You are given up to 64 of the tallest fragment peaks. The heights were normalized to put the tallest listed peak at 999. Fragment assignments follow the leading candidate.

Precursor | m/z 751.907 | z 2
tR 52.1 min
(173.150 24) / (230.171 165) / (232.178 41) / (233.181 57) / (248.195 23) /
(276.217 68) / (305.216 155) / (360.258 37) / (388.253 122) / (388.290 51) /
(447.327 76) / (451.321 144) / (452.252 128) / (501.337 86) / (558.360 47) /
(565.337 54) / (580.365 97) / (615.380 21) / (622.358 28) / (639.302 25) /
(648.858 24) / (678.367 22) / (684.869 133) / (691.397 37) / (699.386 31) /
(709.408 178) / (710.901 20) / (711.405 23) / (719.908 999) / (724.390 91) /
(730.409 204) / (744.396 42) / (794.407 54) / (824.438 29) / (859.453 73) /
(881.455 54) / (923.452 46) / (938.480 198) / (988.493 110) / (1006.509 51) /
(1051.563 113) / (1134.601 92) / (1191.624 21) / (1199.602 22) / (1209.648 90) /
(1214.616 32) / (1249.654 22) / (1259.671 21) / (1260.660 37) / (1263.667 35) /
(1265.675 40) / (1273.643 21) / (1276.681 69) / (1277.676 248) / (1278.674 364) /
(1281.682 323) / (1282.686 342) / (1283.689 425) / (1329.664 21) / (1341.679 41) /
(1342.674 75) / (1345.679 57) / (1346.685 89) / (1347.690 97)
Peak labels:
451.32 → y1 +K[TMTpro]
580.37 → y2 +E
709.41 → y3 +E
824.44 → y4 +D
881.46 → y5 +G
938.48 → y6 +G
1051.56 → y7 +L
452.25 → b1 +[TMTpro]-M[Oxidation]
565.34 → b2 +L
622.36 → b3 +G
794.41 → b5 +GD
923.45 → b6 +E
691.40 → y3-18
501.34 → b2-64
558.36 → b3-64
615.38 → b4-64
730.41 → b5-64
859.45 → b6-64
988.49 → b7-64
719.91 → precursor-64^2
305.22 → whole tag
Leading candidate: [TMTpro]-M[Oxidation]LGGDEEK[TMTpro], firm, 99%
Modified residues: a TMTpro tag on the N-terminus, oxidation on M1 and a TMTpro tag on K8 | Monoisotopic mass: 1501.7943 Da | Share of listed intensity explained: 43% | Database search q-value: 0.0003 | Protein's organism: Mus musculus | Neutral mass: 1501.799 Da

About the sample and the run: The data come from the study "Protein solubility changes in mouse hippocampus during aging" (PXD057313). The sample was prepared from Mus musculus. Sample conditions: run type: fraction series; material: hippocampus; fraction: 40. Proteolysis was carried out with trypsin. The fragmentation method was HCD, and the measurements were made on Orbitrap Exploris 480.